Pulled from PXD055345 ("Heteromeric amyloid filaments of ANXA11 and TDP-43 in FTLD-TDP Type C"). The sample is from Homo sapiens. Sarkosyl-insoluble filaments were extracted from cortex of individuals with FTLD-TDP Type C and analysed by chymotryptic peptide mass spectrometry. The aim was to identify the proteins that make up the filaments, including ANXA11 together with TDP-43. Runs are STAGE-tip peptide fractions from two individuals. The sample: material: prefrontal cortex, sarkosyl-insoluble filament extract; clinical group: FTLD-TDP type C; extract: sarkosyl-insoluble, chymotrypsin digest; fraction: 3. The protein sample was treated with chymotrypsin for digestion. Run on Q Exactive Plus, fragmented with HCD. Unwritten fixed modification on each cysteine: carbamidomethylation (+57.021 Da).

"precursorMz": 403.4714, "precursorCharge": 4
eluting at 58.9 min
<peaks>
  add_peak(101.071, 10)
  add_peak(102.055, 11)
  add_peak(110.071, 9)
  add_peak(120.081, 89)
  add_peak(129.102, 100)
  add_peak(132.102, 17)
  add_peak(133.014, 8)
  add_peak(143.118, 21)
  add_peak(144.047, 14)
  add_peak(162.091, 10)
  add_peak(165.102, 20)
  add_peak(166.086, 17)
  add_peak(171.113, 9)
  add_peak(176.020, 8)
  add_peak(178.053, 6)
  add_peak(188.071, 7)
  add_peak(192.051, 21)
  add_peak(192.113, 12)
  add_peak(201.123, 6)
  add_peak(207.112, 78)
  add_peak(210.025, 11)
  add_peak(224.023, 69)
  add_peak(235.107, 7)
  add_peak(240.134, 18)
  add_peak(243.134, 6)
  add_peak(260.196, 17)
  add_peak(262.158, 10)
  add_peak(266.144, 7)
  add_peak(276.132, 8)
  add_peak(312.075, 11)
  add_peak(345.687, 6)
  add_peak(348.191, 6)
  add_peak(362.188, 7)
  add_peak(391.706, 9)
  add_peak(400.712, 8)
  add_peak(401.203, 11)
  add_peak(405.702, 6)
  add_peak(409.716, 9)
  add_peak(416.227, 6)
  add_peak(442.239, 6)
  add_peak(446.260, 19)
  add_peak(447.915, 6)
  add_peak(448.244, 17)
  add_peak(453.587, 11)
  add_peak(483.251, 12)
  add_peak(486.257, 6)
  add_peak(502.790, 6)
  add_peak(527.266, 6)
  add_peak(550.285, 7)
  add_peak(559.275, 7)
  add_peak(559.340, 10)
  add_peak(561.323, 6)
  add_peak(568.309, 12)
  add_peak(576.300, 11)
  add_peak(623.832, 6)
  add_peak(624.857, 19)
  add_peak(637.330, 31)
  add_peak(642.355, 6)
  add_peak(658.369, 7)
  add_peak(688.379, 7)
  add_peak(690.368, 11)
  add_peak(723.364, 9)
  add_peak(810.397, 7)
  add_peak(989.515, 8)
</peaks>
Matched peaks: y1 at 132.102; y2 at 260.196; y4 at 446.260; y5 at 559.340; y6 at 688.379; y11^2 at 624.857; b2 at 235.107; b7 at 810.397; b7^2 at 405.702; a2 at 207.112; PRGHL internal at 561.323; PRGHLE internal at 690.368; imm. Q at 101.071; imm. E at 102.055; imm. H at 110.071; imm. F at 120.081
Best match: SFQPRGHLEIGEKL (confidence 0.99)
Mods: none
Monoisotopic mass: 1609.8576 Da
Explained intensity: 33%
Observed mass: 1609.856 Da